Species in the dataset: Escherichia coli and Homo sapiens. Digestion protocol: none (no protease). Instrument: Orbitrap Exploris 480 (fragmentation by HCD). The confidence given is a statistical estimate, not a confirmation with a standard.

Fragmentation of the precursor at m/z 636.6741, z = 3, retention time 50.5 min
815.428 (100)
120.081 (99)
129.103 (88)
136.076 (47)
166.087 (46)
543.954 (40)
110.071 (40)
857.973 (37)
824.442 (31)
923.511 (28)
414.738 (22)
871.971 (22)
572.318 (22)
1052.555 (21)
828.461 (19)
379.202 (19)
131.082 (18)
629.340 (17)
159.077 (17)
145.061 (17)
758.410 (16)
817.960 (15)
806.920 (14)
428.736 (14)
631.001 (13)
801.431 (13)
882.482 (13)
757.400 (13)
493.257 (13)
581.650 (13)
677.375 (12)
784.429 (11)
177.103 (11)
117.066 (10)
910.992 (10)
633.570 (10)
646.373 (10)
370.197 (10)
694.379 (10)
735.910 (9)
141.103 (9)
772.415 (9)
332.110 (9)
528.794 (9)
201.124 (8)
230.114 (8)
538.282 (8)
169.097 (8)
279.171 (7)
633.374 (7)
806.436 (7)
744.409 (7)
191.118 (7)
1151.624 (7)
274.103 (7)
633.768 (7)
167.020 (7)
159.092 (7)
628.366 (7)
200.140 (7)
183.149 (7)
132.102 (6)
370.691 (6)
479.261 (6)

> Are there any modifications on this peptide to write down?
No reportable modification.

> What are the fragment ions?
y1+ (166.087) | y2+ (279.171) | y5+ (677.375) | y6+ (824.442) | y7+ (923.511) | y8+ (1052.555) | y9+ (1151.624) | y13++ (817.960) | y14++ (882.482) | y15++ (910.992) | b2+ (145.061) | b3+ (274.103) | b6+ (629.340) | b7+ (757.400) | b7++ (379.202) | b8++ (428.736) | b9++ (493.257) | b12++ (694.379) | b13++ (758.410) | b14++ (815.428) | b15++ (871.971) | b7-H2O++ (370.197) | b7-NH3++ (370.691) | b14-NH3++ (806.920) | a2+ (117.066) | prec-NH3+++ (631.001) | imm(F) (120.081)

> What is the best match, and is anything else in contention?
SGEARKQVEVFRQNLF
Chance of being right: 99%

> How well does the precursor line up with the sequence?
By calculation the m/z is 636.6744, which means an error of -0.5 ppm.

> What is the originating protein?
Proteasome activator complex subunit 2 (PSME2, Q9UL46, Homo sapiens), residues 10 to 25.

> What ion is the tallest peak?
The ion at m/z 815.428 is b14++, corresponding to the first 14 residues (SGEARKQVEVFRQN), charge 2+.